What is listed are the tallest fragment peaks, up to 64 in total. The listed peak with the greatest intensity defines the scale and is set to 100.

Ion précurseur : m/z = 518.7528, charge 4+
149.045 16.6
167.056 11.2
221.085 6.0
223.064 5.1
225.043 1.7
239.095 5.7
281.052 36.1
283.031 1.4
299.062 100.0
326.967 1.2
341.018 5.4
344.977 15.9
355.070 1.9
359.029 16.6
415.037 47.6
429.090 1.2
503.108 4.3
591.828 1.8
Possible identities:
#1 QSSDSQEQLAEHKNLETK (confidence 60%)
Observed mass: 2070.982 Da
Fragment annotation:
591.828  y(10)++

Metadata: The biological source of the sample is Streptococcus pneumoniae. Experimental condition: strain: CCUG 17113; material: intact cells (surface-shaved peptides); medium: Columbia agar with 5% horse blood; time: 18 h (stationary phase); extract: trypsin surface shaving; method: Orbitrap Fusion Lumos, DDA. The peptides come from proteins digested with trypsin.